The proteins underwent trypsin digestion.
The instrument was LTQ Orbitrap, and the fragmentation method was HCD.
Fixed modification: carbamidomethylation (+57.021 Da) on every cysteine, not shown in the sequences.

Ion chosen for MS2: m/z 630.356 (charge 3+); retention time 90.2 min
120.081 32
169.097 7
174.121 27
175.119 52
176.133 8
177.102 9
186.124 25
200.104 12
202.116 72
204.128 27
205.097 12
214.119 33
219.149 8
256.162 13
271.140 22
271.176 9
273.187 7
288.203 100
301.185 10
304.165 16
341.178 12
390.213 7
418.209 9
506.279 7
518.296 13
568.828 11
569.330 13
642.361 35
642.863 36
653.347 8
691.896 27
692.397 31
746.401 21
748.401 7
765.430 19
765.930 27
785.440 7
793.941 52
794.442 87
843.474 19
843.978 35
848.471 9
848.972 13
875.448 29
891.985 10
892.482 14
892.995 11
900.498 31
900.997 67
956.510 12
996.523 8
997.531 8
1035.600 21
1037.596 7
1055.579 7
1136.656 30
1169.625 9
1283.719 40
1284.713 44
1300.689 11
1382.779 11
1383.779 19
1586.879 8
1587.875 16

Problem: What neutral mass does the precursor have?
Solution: M = (m/z − 1.00728) × 3 = 1888.046 Da.

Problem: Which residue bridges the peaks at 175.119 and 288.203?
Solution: For a gap of 113.084, the match is leucine or isoleucine (L/I), with residue mass 113.084.

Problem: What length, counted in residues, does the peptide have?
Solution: The peptide has 16 residues.

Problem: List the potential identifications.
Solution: (me2+4)-GNVGFVFTK(me2+4)EDLTEIR
Certainty: fairly confident, 90%
Alternative assignments: none

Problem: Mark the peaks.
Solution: Imm-F (120.081); y1 (175.119); a2 (176.133); int. GF-CO (177.102); int. NV-CO (186.124); b2 (204.128); int. GF (205.097); int. NV (214.119); int. NVG (271.140); y2-NH3 (271.176); y2 (288.203); int. VGF (304.165); int. NVGF (418.209); int. TK(me2+4)ED (506.279); y4 (518.296); y9++ (568.828); y9++ iso1 (569.330); y10++ (642.361); y10++ iso1 (642.863); y11++ (691.896); y11++ iso1 (692.397); y6 (746.401); y12++ (765.430); y12++ iso1 (765.930); y13++ (793.941); y13++ iso1 (794.442); y14++ (843.474); y14++ iso1 (843.978); b15-H2O++ (848.972); y7 (875.448); y15-NH3++ (891.985); y15-NH3++ iso1 (892.482); y15++ (900.498); y8 (1035.600); y9 (1136.656); y10 (1283.719); y10 iso1 (1284.713); y11 (1382.779); y13 (1586.879)